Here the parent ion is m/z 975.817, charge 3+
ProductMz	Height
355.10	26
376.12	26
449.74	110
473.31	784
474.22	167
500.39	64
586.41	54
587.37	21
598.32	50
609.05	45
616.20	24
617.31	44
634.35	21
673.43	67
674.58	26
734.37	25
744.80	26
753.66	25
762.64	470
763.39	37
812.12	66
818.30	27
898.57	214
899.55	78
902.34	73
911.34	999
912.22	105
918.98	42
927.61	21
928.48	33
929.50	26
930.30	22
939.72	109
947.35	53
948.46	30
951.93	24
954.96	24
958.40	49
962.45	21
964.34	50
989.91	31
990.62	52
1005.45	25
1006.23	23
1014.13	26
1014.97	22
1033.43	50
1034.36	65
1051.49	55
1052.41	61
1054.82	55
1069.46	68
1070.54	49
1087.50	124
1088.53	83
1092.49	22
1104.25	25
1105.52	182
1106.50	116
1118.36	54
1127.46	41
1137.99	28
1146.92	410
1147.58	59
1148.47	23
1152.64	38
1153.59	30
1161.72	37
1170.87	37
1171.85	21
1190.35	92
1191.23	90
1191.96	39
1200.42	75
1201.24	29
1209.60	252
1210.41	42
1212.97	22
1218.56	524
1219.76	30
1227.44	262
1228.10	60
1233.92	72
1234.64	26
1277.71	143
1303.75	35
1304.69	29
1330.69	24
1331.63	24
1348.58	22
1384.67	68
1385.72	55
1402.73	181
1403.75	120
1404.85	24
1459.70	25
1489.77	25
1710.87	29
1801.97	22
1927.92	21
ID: TASISSSPSEGTPTVGSYGC[+57.0215]TPQSLPK[+229.1629]
How sure: 99%
Modified residues: carbamidomethylation on C20 and a TMT 6/10/11-plex tag on K27 | Calculated monoisotopic mass: 2924.4276 Da | Intensity explained: 63% | From protein: La-related protein 1 (LARP1, Q6PKG0) | Position in protein: 845-871 | Organism: Homo sapiens | Precursor neutral mass: 2924.429 Da | Residues the ladder does not order: T1-S6, P8-S9, G11-T12, P13-T14, S17-T21, P22-Q23, P26-K27
Ion assignments:
mz,ion
911.34,y15++
473.31,y2
1218.56,b25-H2O++
762.64,y12++
1146.92,y20++
1227.44,b25++
898.57,y6
1105.52,b12
1402.73,b15
474.22,y2 13C
1087.50,b12-H2O
1403.75,b15 13C
1106.50,b12 13C
449.74,y6++
1190.35,y21++
1088.53,b12-H2O 13C
899.55,y6 13C
673.43,y4
812.12,y13++
586.41,y3
947.35,b10
1303.75,b14
948.46,b10 13C
1304.69,b14 13C
818.30,b9
674.58,y4 13C
1459.70,b16
587.37,y3 13C
634.35,b7

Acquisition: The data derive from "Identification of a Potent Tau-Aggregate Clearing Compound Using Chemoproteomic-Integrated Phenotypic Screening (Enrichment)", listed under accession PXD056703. The sample is from Homo sapiens. Sample conditions: strain: SH-SY5Y; material: cell lysate; extract: streptavidin enrichment of probe-labelled proteins. Proteins were cut into peptides with trypsin. The spectra come from Orbitrap Fusion Lumos, and fragmentation was by CID. Expect fragment mass errors of up to 0.5 m/z.